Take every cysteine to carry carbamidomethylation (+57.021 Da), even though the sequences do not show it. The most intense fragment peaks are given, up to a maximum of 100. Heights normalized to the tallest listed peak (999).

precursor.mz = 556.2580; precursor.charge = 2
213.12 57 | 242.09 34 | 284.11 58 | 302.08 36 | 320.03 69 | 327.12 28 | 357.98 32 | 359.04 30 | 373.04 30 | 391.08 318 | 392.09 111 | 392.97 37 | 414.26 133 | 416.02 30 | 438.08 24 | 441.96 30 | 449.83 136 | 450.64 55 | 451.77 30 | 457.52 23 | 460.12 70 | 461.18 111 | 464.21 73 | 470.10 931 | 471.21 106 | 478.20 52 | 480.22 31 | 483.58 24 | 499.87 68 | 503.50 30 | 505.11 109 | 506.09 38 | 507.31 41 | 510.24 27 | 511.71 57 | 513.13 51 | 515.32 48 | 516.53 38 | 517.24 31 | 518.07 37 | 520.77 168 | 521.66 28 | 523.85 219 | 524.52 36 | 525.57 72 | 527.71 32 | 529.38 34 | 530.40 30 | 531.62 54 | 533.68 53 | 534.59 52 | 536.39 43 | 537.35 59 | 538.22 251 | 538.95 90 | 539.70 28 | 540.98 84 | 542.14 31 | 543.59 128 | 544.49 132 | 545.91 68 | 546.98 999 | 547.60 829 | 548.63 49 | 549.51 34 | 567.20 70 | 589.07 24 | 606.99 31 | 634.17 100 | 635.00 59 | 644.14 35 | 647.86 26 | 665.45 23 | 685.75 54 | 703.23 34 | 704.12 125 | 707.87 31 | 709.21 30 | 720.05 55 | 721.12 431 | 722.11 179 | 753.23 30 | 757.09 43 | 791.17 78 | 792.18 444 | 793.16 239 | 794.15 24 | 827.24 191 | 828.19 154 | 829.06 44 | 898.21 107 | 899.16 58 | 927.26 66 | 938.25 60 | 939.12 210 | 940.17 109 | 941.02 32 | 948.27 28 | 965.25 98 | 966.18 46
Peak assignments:
y4: 505.11
y5 +E: 634.17
y7 +AS: 792.18
y8 +M(+15.99): 939.12
y8²⁺: 470.10
y9²⁺ +T: 520.77
b3 +ATM(+15.99): 320.03
b5 +AS: 478.20
b9: 965.25
b5-H2O: 460.12
b6-H2O: 589.07
b9-NH3: 948.27
y3 or b4: 391.08
b7-NH3 or y6-NH3: 704.12
y6 or b7: 721.12
precursor-H2O²⁺: 546.98
y4 M+1: 506.09
y7 M+1: 793.16
y8 M+1: 940.17
b9 M+1: 966.18
Assignment: ATM(+15.99)ASENPFK
Confidence: 0.99
Formula: C47H74N12O17S | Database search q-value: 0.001 | Organism: Ceratopteris richardii | Termini: one end was not made by the enzyme | Residues whose order the peaks leave open: A4-S5, N7-F9

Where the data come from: Taxonomy: Ceratopteris richardii. Sample conditions: run type: fraction series; material: frond extract; extract: native extract, size exclusion chromatography. Protease used: trypsin. Instrument | Orbitrap Fusion. Fragment tolerance: 0.5 m/z.